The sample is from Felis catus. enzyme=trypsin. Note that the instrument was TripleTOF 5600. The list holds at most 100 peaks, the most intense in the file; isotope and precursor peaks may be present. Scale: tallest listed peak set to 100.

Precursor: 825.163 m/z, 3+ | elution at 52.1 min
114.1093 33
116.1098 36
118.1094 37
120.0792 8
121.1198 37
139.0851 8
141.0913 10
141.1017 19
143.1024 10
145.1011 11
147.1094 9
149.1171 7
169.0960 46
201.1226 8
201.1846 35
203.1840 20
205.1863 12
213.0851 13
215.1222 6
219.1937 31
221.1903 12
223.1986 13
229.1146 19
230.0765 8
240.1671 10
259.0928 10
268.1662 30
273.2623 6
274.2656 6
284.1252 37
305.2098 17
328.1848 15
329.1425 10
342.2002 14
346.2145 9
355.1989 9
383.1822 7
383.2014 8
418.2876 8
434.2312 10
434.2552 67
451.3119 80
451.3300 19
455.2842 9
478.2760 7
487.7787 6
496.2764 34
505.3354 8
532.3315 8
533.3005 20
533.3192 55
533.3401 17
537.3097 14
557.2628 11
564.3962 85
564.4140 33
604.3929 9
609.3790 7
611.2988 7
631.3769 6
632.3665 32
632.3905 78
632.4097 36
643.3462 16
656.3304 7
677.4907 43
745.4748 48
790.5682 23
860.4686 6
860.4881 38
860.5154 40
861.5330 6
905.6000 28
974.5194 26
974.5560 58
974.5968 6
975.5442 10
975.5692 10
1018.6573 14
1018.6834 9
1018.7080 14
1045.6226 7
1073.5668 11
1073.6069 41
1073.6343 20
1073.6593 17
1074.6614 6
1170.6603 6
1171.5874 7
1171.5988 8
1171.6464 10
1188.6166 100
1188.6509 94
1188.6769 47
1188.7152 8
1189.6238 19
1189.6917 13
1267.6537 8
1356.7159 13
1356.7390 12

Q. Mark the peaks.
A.
mz,ion
451.3119,y1
564.3962,y2
677.4907,y3
790.5682,y4
905.6000,y5
1018.6834,y6
434.2552,b1
533.3192,b2
632.3905,b3
745.4748,b4
860.5154,b5
974.5560,b6
1073.6069,b7
1188.6509,b8
1356.7390,b10
1171.5988,b8-NH3
505.3354,a2
604.3929,a3
1045.6226,a7
268.1662,int. PAV
284.1252,int. DPA
328.1848,int. VLD
342.2002,int. LDL
455.2842,int. LDLI
496.2764,int. PAVLD
305.2098,intact tag
114.1093,tag reporter
116.1098,tag reporter
118.1094,tag reporter
121.1198,tag reporter

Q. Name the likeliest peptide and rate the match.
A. (itraq8)-EVVLDNVDPAVLDLIIK(itraq8) (99%)

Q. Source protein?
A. BBSome complex member BBS5 (KLHL41, A0ABI8A1X7), residues 385 to 401.

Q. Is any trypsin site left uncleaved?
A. No, none.

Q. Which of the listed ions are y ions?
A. y1, y2, y3, y4, y5 and y6.